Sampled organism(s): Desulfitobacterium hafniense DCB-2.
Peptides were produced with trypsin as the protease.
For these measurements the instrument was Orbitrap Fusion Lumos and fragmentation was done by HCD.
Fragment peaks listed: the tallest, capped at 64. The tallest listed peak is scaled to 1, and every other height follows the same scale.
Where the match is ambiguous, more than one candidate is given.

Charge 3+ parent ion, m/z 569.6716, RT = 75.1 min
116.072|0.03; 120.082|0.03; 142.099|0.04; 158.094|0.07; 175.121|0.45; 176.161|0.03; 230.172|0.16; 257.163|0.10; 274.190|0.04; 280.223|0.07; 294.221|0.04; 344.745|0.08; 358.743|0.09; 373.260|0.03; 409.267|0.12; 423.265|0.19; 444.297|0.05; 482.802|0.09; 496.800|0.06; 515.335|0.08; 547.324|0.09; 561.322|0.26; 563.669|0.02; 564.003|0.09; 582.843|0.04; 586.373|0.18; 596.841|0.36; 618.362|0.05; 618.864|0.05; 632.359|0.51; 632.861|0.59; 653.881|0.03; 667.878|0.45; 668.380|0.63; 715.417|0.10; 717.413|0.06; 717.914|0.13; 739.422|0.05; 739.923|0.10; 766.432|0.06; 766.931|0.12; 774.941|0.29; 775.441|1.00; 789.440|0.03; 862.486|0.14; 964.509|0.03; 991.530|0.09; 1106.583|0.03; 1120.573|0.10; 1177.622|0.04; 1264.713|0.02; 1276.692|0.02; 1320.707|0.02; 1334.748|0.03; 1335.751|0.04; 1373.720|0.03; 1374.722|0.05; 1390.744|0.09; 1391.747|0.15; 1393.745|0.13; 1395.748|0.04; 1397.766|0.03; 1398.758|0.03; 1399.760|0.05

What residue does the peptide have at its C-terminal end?
It is arginine (R).

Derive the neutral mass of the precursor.
Taking the proton mass 1.00728 off the m/z and then multiplying by 3 gives 1705.993 Da.

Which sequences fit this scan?
[+229.1629]-K[+229.1629]EEFEAAAVVR, 99%

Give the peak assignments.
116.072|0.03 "?"; 120.082|0.03 "imm. F"; 142.099|0.04 "?"; 158.094|0.07 "y1-NH3"; 175.121|0.45 "y1"; 176.161|0.03 "?"; 230.172|0.16 "whole tag"; 257.163|0.10 "y2-NH3"; 274.190|0.04 "y2"; 280.223|0.07 "?"; 294.221|0.04 "b1++"; 344.745|0.08 "?"; 358.743|0.09 "b2++"; 373.260|0.03 "y3"; 409.267|0.12 "?"; 423.265|0.19 "b3++"; 444.297|0.05 "y4"; 482.802|0.09 "?"; 496.800|0.06 "b4++"; 515.335|0.08 "y5"; 547.324|0.09 "?"; 561.322|0.26 "b5++"; 563.669|0.02 "precursor-H2O+++"; 564.003|0.09 "?"; 582.843|0.04 "?"; 586.373|0.18 "y6"; 596.841|0.36 "b6++"; 618.362|0.05 "?"; 618.864|0.05 "?"; 632.359|0.51 "b7++"; 632.861|0.59 "b7++ 13C"; 653.881|0.03 "?"; 667.878|0.45 "b8++"; 668.380|0.63 "b8++ 13C"; 715.417|0.10 "y7"; 717.413|0.06 "b9++"; 717.914|0.13 "?"; 739.422|0.05 "?"; 739.923|0.10 "?"; 766.432|0.06 "?"; 766.931|0.12 "?"; 774.941|0.29 "?"; 775.441|1.00 "?"; 789.440|0.03 "?"; 862.486|0.14 "y8"; 964.509|0.03 "?"; 991.530|0.09 "y9"; 1106.583|0.03 "?"; 1120.573|0.10 "y10"; 1177.622|0.04 "?"; 1264.713|0.02 "?"; 1276.692|0.02 "?"; 1320.707|0.02 "?"; 1334.748|0.03 "b8"; 1335.751|0.04 "b8 13C"; 1373.720|0.03 "?"; 1374.722|0.05 "?"; 1390.744|0.09 "?"; 1391.747|0.15 "?"; 1393.745|0.13 "?"; 1395.748|0.04 "?"; 1397.766|0.03 "?"; 1398.758|0.03 "?"; 1399.760|0.05 "?"